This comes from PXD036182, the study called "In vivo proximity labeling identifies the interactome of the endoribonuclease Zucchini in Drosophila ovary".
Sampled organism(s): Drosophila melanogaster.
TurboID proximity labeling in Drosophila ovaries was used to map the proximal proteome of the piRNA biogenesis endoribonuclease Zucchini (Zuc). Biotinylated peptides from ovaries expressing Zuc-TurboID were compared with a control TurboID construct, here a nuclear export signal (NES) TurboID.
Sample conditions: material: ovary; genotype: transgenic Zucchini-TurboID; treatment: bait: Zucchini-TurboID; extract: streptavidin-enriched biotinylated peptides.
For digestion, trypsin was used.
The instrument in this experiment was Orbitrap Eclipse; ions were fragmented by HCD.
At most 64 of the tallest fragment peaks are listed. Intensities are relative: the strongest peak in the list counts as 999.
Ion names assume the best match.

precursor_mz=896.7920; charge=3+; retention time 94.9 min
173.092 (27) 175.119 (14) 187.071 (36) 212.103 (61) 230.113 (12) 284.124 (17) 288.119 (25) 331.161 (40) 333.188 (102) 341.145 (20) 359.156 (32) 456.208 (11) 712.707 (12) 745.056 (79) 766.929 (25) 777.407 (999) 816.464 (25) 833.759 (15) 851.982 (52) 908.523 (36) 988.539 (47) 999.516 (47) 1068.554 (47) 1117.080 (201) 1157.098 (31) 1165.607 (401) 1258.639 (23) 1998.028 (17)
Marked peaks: y1 +R 175.119, y3 +SA 333.188, y14(2+) 766.929, y15(2+) +V 816.464, y16(2+) +A 851.982, y17(2+) +L 908.523, y18(2+) +C[Carbamidomethyl] 988.539, y19(2+) +C[Carbamidomethyl] 1068.554, y20(2+) +P 1117.080, y21(2+) +P 1165.607, y23(2+) +GE 1258.639, b2 +AT 173.092, b3 +G 230.113, b4 +E 359.156, b5 +P 456.208, y21-NH3(2+) 1157.098, b3-H2O 212.103, b4-H2O 341.145, a4 331.161, int(GE) 187.071, int(GEP) 284.124, int(TGE) 288.119
Best match: ATGEPPC[Carbamidomethyl]C[Carbamidomethyl]LAVSVVFALRQALDSAR (confidence 0.99)
Formula: C115H190N34O36S2
Theoretical neutral mass: 2687.3523 Da
Precursor mass error: +0.7 ppm
Intensity explained: 52%
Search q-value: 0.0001
Precursor neutral mass: 2687.354 Da
Residues the ladder does not order: A1-T2, S12-D22, S23-A24